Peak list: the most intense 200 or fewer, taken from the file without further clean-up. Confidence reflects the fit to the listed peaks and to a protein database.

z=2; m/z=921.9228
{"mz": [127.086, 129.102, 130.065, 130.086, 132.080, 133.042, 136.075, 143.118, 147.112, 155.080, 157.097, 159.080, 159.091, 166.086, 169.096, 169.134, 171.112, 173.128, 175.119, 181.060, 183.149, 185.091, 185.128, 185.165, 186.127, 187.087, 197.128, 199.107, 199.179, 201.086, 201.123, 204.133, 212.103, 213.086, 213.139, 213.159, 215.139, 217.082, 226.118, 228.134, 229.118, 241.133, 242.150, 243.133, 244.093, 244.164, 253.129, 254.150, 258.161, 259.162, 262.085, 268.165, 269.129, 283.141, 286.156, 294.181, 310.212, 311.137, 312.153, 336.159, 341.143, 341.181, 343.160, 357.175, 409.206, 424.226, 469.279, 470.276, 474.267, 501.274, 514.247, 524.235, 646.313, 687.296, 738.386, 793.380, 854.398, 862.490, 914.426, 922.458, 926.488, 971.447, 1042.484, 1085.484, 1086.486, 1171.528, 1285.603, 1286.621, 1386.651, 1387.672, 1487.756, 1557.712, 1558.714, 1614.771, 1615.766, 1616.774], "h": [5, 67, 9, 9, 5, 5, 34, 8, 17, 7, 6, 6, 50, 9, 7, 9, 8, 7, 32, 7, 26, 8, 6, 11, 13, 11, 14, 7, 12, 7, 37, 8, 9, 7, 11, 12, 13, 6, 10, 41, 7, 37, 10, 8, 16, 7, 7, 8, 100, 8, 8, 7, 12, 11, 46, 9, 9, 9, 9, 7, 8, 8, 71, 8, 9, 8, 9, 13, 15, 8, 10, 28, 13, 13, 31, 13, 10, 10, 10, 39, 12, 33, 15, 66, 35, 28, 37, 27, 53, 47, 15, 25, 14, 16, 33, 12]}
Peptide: WVADSIEAGNLYDDFK
Confidence in the match: very likely, 90%
Mods: none | Monoisotopic mass: 1841.8472 Da | Precursor error: -8.8 ppm | Bond coverage: 10 of 15 | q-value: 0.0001 | Order not shown by the fragments: W1-V2, A3-I6, N10-L11
Marked peaks: 147.112 (y1) | 294.181 (y2) | 409.206 (y3) | 524.235 (y4) | 687.296 (y5) | 914.426 (y7) | 971.447 (y8) | 1042.484 (y9) | 1171.528 (y10) | 1557.712 (y14) | 286.156 (b2) | 129.102 (y1-H2O) | 130.086 (y1-NH3) | 854.398 (b8-H2O) | 258.161 (a2) | 136.075 (Y immonium) | 159.091 (W immonium) | 259.162 (a2 iso1) | 1558.714 (y14 iso1)

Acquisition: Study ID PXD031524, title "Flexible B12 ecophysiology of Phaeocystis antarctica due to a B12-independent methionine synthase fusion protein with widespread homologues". organism=Phaeocystis antarctica. Enzyme used for proteolysis: trypsin. Data were collected on Q Exactive.